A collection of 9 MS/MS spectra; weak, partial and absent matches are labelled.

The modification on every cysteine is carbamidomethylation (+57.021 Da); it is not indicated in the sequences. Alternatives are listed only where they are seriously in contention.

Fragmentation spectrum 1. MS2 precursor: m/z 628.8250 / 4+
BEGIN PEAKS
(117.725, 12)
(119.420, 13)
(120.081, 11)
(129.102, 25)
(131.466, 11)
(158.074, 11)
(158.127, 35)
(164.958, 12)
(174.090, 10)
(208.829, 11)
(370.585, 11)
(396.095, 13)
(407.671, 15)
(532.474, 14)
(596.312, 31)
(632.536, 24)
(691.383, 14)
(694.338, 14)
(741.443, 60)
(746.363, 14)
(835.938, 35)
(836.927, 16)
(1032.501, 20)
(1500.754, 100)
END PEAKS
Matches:
* ANNMGVGVVGIIECNFLKPTHNK, probability 0.60
Peak annotations:
* 596.312 = y5
* 694.338 = y11²⁺
* 1500.754 = y12
* 835.938 = y14²⁺
* 129.102 = y1-H2O
* 120.081 = F immonium

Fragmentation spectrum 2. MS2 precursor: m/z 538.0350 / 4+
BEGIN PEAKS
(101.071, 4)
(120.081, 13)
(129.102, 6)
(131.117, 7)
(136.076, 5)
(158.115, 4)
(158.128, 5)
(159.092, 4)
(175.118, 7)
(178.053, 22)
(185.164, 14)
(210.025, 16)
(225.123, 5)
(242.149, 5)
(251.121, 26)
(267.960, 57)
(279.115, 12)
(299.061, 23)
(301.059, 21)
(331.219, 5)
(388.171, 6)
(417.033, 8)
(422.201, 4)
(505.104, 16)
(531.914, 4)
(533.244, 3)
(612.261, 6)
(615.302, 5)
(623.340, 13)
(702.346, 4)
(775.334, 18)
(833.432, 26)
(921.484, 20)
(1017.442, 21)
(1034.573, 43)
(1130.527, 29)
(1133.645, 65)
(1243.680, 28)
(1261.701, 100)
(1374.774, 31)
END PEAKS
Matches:
* KMSADNQLQVIFITNDRR, probability 0.90
Peak annotations:
* 175.118 = y1
* 331.219 = y2
* 921.484 = y7
* 1034.573 = y8
* 1133.645 = y9
* 1261.701 = y10
* 1374.774 = y11
* 533.244 = b5
* 775.334 = b7
* 388.171 = b7²⁺
* 1243.680 = y10-H2O
* 242.149 = internal-QL
* 101.071 = Q immonium
* 120.081 = F immonium

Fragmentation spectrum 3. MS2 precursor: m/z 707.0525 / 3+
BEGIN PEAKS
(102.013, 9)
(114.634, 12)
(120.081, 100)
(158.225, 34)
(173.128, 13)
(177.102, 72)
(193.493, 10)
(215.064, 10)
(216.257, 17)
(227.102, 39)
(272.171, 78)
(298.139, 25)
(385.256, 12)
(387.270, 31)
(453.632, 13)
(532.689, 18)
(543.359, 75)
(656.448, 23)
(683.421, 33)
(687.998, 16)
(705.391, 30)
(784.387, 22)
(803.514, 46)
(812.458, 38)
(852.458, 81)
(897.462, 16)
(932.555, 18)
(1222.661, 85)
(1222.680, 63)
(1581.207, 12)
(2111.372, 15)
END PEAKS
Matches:
* QTQTPDLLPEALEAQVLPR, probability 0.90
Peak annotations:
* 272.171 = y2
* 385.256 = y3
* 683.421 = y6
* 812.458 = y7
* 1222.680 = y11
* 784.387 = b7
* 897.462 = b8
* 298.139 = internal-PEA

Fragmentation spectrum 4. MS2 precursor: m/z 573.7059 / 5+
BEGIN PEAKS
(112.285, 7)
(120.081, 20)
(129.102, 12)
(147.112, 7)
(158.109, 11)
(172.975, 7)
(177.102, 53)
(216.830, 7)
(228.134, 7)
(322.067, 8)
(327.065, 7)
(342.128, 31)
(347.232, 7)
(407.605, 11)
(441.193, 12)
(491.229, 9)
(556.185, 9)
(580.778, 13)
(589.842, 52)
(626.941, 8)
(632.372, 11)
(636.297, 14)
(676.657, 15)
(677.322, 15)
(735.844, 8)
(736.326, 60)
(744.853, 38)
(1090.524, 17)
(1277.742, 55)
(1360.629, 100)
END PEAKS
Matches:
* KKPALVSIPEDVVQAEAGGMHTVCLSK, probability 0.90
Peak annotations:
* 147.112 = y1
* 347.232 = y3
* 580.778 = y11²⁺
* 1360.629 = y13
* 744.853 = y14²⁺
* 676.657 = y19³⁺
* 129.102 = b2²⁺
* 589.842 = b11²⁺
* 1277.742 = b12
* 636.297 = y12-H2O²⁺
* 735.844 = y14-H2O²⁺
* 736.326 = y14-NH3²⁺
* 228.134 = internal-VQ
* 342.128 = internal-PED

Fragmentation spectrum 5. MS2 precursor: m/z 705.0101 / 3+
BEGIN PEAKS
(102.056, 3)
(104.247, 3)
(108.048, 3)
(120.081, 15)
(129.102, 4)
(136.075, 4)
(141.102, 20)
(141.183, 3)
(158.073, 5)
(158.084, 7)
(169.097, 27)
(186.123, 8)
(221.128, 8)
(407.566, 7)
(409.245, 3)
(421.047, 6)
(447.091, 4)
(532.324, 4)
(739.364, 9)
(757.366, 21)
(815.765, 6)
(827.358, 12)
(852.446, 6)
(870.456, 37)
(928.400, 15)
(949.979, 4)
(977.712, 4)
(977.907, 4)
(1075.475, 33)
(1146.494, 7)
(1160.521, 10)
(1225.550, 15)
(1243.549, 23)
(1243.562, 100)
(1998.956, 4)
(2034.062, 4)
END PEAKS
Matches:
* EKAIEEGIPAFTCEEYVK, probability 0.90
Peak annotations:
* 409.245 = y3
* 827.358 = y6
* 928.400 = y7
* 1075.475 = y8
* 1146.494 = y9
* 1243.562 = y10
* 757.366 = b7
* 870.456 = b8
* 129.102 = y1-H2O
* 1225.550 = y10-H2O
* 739.364 = b7-H2O
* 852.446 = b8-H2O
* 102.056 = a1
* 141.102 = internal-PA-CO
* 169.097 = internal-PA
* 120.081 = F immonium
* 136.075 = Y immonium

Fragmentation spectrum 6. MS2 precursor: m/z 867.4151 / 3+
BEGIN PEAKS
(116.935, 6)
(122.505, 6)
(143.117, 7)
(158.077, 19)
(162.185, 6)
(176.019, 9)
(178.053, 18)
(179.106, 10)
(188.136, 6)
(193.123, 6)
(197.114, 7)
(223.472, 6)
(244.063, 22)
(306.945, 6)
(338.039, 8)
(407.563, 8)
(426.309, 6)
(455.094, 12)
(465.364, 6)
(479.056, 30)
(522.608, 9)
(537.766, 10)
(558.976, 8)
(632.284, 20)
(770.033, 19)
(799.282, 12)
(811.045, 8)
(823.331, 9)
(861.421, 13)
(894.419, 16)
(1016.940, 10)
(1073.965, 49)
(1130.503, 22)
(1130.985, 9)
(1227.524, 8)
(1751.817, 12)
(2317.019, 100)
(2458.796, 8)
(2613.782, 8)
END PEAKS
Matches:
* LGLGLDDESNNQQAAATQSPGDSRR, probability 0.60
Peak annotations:
* 537.766 = y10²⁺
* 894.419 = y17²⁺
* 1073.965 = y20²⁺
* 1130.503 = y21²⁺
* 2317.019 = y22
* 143.117 = a2

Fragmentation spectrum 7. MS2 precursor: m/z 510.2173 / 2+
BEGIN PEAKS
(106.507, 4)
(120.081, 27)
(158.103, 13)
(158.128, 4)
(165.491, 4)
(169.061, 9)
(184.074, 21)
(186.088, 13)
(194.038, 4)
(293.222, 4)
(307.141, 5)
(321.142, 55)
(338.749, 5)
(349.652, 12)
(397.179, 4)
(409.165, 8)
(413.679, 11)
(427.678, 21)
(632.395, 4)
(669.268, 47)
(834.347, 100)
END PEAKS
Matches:
* ANEDPCWK, probability 0.60
Peak annotations:
* 834.347 = y6
* 186.088 = b2
* 409.165 = y6-NH3²⁺
* 169.061 = b2-NH3

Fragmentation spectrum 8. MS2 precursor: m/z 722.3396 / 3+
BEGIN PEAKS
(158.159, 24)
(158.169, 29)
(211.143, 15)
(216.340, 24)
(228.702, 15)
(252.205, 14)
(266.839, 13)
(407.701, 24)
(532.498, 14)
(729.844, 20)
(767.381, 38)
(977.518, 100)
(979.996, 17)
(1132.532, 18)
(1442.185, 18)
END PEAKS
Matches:
* DSQSWIGGNNEPLTGFTWR, probability 0.60
Peak annotations:
* 767.381 = y6
* 977.518 = y8

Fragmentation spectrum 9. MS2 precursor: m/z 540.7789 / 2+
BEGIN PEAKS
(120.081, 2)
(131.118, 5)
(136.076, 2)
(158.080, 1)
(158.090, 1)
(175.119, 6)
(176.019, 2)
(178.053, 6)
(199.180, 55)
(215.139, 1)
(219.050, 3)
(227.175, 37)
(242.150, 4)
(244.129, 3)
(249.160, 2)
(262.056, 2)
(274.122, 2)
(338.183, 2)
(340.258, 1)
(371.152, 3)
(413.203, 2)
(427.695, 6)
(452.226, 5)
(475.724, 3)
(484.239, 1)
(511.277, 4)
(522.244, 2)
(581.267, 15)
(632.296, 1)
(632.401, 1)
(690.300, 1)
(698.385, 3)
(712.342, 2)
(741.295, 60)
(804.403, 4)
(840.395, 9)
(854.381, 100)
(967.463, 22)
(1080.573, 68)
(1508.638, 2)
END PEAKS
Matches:
* ILLCENYR, probability 0.99
Peak annotations:
* 175.119 = y1
* 338.183 = y2
* 452.226 = y3
* 581.267 = y4
* 741.295 = y5
* 371.152 = y5²⁺
* 854.381 = y6
* 427.695 = y6²⁺
* 967.463 = y7
* 484.239 = y7²⁺
* 227.175 = b2
* 340.258 = b3
* 158.090 = y1-NH3
* 475.724 = y7-NH3²⁺
* 199.180 = a2
* 274.122 = internal-LC
* 136.076 = Y immonium

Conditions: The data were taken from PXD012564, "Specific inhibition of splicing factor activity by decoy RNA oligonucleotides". Species: Homo sapiens. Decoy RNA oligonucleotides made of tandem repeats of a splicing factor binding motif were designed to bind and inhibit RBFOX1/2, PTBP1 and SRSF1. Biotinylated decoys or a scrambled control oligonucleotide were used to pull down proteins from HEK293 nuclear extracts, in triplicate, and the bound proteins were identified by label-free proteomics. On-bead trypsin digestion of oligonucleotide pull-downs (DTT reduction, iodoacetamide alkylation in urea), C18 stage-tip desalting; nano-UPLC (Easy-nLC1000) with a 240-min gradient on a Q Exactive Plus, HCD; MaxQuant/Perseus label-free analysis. Digestion: trypsin. Where isotope peaks gave a fragment's charge, it was converted to its singly charged m/z.